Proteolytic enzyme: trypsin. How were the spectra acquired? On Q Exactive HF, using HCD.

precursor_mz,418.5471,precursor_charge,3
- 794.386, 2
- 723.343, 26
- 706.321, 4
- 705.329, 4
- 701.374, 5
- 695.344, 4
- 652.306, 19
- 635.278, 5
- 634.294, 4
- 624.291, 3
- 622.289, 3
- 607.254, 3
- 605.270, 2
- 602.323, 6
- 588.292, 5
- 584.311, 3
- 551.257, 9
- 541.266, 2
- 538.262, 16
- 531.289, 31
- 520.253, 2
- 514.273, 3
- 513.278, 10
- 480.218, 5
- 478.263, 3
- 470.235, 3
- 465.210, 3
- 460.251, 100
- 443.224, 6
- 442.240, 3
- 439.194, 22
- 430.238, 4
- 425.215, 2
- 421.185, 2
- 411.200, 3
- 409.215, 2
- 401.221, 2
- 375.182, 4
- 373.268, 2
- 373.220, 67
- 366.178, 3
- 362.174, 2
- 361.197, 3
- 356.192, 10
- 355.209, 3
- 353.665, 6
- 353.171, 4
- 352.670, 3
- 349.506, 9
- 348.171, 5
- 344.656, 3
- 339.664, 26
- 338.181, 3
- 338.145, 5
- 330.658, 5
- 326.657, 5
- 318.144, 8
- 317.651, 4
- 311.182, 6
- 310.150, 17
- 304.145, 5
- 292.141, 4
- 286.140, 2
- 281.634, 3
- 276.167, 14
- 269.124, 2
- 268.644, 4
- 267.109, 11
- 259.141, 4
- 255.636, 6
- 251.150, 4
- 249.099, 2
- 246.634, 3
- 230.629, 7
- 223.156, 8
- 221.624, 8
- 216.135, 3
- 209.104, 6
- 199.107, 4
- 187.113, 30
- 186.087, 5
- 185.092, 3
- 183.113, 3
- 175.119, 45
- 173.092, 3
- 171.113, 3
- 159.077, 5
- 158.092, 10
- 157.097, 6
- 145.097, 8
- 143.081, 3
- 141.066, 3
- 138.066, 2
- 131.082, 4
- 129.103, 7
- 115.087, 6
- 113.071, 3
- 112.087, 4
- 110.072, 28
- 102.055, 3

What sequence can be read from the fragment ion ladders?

The neutral mass of the precursor (m/z 418.5471, 3+) is 1252.619 Da.

y fragments, read from the C-terminus, starting with one water and one proton (19.018):
y1 175.119: +156.101 = R
y2 276.167: +101.048 = T
y3 373.220: +97.053 = P
y4 460.251: +87.031 = S
y5 531.289: +71.038 = A
y6 602.323: +71.034 = A
Last y ion to whole peptide (MH+): 651.30 = a gap (residues unknown)

We read the b series from the N-terminus, starting from a proton (1.007):
b2 173.092: +172.085 = a mass that would fit A + T
b3 310.150: +137.058 = H
b4 439.194: +129.044 = E
b5 538.262: +99.068 = V
b6 652.306: +114.044 = N
b7 723.343: +71.037 = A
b8 794.386: +71.043 = A

Combined: <172.085>HEVNAASPTR. These steps give only the mass of each gap.

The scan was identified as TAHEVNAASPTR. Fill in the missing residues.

TA weighs 172.085, for the gap of 172.085.
Total: 1252.616 Da calculated, 1252.619 Da from the precursor.

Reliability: high
Fragment matches:
175.119	y1
276.167	y2
373.220	y3
187.113	y3++
460.251	y4
230.629	y4++
531.289	y5
602.323	y6
173.092	b2
310.150	b3
439.194	b4
538.262	b5
652.306	b6
326.657	b6++
723.343	b7
362.174	b7++
794.386	b8
158.092	y1-NH3
259.141	y2-NH3
355.209	y3-H2O
356.192	y3-NH3
442.240	y4-H2O
443.224	y4-NH3
221.624	y4-H2O++
513.278	y5-H2O
584.311	y6-H2O
292.141	b3-H2O
421.185	b4-H2O
520.253	b5-H2O
634.294	b6-H2O
635.278	b6-NH3
317.651	b6-H2O++
318.144	b6-NH3++
705.329	b7-H2O
706.321	b7-NH3
353.171	b7-H2O++
353.665	b7-NH3++
145.097	a2
411.200	a4
695.344	a7
115.087	int. AA-CO
131.082	int. AS-CO
141.066	int. AS-H2O
143.081	int. AA
157.097	int. SP-CO
159.077	int. AS
171.113	int. PT-CO
185.092	int. SP
186.087	int. NA
199.107	int. PT
209.104	int. AH
249.099	int. HE-H2O
267.109	int. HE
286.140	int. SPT
338.145	int. AHE
366.178	int. HEV
480.218	int. HEVN
102.055	immonium E
110.072	immonium H
112.087	immonium R-NH3